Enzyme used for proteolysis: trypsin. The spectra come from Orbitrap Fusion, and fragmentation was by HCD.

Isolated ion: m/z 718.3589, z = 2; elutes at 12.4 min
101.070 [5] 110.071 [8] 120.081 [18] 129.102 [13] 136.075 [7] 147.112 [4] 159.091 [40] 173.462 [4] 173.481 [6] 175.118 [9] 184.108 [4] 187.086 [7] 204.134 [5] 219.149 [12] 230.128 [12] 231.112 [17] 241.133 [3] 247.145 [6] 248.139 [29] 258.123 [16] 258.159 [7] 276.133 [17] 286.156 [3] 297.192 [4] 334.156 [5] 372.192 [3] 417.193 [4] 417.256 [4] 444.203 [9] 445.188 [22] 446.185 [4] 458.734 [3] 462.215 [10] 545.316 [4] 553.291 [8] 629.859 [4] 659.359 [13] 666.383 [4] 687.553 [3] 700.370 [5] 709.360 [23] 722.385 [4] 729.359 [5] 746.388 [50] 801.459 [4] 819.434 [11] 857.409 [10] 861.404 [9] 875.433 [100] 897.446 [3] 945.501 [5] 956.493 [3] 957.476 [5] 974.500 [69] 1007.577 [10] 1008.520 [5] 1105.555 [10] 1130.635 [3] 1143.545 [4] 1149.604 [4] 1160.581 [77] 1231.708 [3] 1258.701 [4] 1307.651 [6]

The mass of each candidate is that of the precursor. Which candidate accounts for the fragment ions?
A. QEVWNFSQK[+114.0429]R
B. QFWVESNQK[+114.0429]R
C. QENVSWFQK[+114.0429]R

The answer is B. A count of matched b and y ions gives 4 for A, 11 for B and 4 for C.

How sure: 99%
Marked peaks: 875.433: y6; 1160.581: y8; 974.500: y7; 746.388: y5; 159.091: imm(W); 248.139: a2; 445.188: b3-NH3; 120.081: imm(F); 276.133: b2; 258.123: b2-H2O; 659.359: y4; 462.215: b3; 175.118: y1; 444.203: b3-H2O; 258.159: internal-WV-CO; 1307.651: y9; 101.070: a1; 334.156: internal-FW; 957.476: y7-NH3; 729.359: y5-NH3; 1143.545: y8-NH3; 417.256: y2; 545.316: y3; 956.493: y7-H2O; 286.156: internal-WV